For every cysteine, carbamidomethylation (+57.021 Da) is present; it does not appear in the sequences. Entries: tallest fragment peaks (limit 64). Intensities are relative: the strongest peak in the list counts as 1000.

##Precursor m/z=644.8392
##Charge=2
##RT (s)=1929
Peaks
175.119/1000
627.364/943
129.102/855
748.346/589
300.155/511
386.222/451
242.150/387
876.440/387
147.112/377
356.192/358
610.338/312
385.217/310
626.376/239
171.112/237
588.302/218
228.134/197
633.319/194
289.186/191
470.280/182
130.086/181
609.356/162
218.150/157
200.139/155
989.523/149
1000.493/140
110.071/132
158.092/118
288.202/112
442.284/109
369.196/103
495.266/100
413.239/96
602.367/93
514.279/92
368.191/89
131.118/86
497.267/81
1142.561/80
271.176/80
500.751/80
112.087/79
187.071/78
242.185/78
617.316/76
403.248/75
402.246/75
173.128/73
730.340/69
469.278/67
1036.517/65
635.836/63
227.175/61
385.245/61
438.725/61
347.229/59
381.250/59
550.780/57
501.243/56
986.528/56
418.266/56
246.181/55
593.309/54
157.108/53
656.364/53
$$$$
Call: LGELKDSAADAAK (prob. 0.99)
Modified residues: none; Intensity explained: 43%; Bond coverage: 9 of 12; Observed mass: 1287.664 Da
Assignments: y1 at 147.11, y2 at 218.15, y3 at 289.19, y7 at 633.32, y8 at 748.35, y9 at 876.44, y9^2 at 438.73, y10 at 989.52, y10^2 at 495.27, y12^2 at 588.30, b2 at 171.11, b3 at 300.16, b4 at 413.24, b6 at 656.36, b10 at 1000.49, b10^2 at 500.75, b12 at 1142.56, y1-H2O at 129.10, y1-NH3 at 130.09, y2-H2O at 200.14, y3-H2O at 271.18, y8-H2O at 730.34, y11-H2O^2 at 550.78, a4 at 385.25, parent-H2O^2 at 635.84

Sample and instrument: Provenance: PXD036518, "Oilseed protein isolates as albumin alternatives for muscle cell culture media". The sample: organism: Glycine max; material: soybean protein isolate; extract: alkaline extraction, acid precipitation, soluble at pH 7.2, ultrafiltration 3 kDa. Peptides were generated by digestion with trypsin. The peptide ions were fragmented by HCD; the mass spectrometer was Orbitrap Exploris 480.